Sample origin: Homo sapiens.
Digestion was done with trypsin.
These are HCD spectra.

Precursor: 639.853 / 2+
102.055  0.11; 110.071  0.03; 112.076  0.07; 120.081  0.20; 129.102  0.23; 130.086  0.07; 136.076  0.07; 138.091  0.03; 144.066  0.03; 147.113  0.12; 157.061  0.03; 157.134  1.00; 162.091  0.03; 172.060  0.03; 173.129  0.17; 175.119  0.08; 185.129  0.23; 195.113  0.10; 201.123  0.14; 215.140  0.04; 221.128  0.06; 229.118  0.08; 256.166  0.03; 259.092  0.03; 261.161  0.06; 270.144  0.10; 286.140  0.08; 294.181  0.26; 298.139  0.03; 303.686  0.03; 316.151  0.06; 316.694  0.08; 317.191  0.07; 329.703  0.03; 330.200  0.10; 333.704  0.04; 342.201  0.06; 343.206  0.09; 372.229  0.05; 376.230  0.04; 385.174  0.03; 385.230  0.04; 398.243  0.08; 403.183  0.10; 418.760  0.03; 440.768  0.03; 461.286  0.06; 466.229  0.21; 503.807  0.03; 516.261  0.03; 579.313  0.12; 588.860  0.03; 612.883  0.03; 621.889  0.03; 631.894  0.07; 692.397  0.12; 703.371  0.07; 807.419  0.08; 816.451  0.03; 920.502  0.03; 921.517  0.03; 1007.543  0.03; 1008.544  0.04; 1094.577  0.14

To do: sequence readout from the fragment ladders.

In neutral form, the 2+ precursor at m/z 639.853 has a mass of 1277.691 Da.

Reading the y ions from the C-terminus, with water plus a proton (19.018) as the start:
y1 147.113: +128.095 = K
y2 294.181: +147.068 = F
y4 466.229: +172.048 = possibly D + G
y5 579.313: +113.084 = L/I
y6 692.397: +113.084 = L/I
y7 807.419: +115.022 = D
y8 920.502: +113.083 = L/I
y9 1007.543: +87.041 = S
y10 1094.577: +87.034 = S
Delta (MH+ - last y): 184.12 = possibly A + L/I

Combined: (184.12 Da)SSLDLL(172.048 Da)FK. These steps give only the mass of each gap. Mass does not tell L from I, so L stands for either.

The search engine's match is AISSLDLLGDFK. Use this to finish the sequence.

184.12 Da is AI, whose residues add up to 184.121.
172.048 Da is GD, whose residues add up to 172.048.
Total: 1277.687 Da calculated, 1277.691 Da from the precursor.

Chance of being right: 0.99
Peak labels: 147.113 y_1 | 294.181 y_2 | 466.229 y_4 | 579.313 y_5 | 692.397 y_6 | 807.419 y_7 | 920.502 y_8 | 1007.543 y_9 | 1094.577 y_10 | 185.129 b_2 | 129.102 y_1-H2O | 130.086 y_1-NH3 | 157.134 a_2 | 173.129 internal-IS-CO | 201.123 internal-IS | 229.118 internal-LD | 286.140 internal-LGD | 298.139 internal-SLD-H2O | 316.151 internal-SLD | 342.201 internal-LDL | 403.183 internal-SSLD | 120.081 F immonium | 1008.544 y_9 13C